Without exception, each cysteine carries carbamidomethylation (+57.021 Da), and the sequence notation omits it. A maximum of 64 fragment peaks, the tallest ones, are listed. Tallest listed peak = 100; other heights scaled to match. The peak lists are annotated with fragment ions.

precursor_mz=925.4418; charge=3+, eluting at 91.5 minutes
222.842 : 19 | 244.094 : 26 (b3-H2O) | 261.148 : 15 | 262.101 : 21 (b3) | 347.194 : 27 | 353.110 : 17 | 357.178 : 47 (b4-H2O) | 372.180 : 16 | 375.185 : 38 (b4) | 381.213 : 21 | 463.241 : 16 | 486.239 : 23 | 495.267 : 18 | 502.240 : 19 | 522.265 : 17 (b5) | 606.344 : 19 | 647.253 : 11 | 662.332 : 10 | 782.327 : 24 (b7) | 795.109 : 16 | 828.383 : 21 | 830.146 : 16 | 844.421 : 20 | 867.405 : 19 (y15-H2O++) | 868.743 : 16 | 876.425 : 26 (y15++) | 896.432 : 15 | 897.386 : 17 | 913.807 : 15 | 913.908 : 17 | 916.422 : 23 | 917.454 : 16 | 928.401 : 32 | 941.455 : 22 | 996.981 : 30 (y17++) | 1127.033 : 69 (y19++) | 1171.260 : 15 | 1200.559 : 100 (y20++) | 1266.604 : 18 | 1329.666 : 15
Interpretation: SSSLFEMLQVYMAEAIDHFGELEK, toss-up

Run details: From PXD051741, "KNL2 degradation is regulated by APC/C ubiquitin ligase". Sample source (organism): Arabidopsis thaliana. Recorded for this sample: extract: IgG bead affinity purification, in-gel tryptic digest. The protease used was trypsin. The peptides were measured on maXis.